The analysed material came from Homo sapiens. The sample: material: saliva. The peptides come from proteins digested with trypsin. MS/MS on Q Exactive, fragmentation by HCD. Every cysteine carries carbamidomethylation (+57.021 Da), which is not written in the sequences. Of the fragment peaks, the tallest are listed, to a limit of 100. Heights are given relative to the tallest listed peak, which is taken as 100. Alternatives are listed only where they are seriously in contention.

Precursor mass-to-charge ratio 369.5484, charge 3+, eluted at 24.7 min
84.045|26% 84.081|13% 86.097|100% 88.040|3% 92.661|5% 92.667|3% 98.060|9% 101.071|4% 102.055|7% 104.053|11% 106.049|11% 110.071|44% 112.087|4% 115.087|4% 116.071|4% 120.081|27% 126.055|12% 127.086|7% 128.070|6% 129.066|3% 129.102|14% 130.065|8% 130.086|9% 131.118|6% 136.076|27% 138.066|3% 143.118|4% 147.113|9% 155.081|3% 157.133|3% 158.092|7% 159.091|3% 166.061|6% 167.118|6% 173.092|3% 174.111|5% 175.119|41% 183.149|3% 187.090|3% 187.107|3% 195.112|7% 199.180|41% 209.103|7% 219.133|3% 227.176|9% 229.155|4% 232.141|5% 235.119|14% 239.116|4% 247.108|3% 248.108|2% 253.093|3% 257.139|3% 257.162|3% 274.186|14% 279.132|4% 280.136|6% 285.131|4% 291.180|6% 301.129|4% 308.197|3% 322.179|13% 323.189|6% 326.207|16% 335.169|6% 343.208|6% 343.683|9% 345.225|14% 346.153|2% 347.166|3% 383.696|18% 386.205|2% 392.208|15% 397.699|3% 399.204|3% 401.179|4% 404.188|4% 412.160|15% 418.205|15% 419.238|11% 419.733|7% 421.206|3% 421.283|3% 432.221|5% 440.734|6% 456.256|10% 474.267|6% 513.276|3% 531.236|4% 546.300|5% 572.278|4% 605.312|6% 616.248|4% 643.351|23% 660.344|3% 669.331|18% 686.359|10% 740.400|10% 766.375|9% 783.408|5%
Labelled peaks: 86.10 imm(L/I) | 175.12 y(1) | 199.18 a(2) | 84.05 imm(E-18) | 669.33 y(5)-17 | 383.70 y(6)-17(2+) | 418.21 y(3) | 392.21 y(6)(2+) | 345.23 b(6)(2+) | 686.36 y(5) | 766.38 y(6)-17 | 227.18 b(2) | 343.68 y(5)(2+) | 102.06 imm(E) | 158.09 y(1)-17 | 440.73 y(7)(2+) | 335.17 y(5)-17(2+) | 432.22 y(7)-17(2+) | 783.41 y(6) | 112.09 imm(R-17) | 572.28 y(4)-17 | 401.18 y(3)-17 | 308.20 LPP internal | 421.28 b(4)
Match: LLPPPK[+43.0058]NER
How sure: highly likely, 85%
Mods: carbamylation on K6 | Elemental formula: C49H83N15O14 | Share of listed intensity explained: 41% | Bonds covered: 5 of 8 | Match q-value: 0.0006 | Organism: Homo sapiens | Neutral mass: 1105.623 Da | Residues the ladder does not order: P5-K6, N7-E8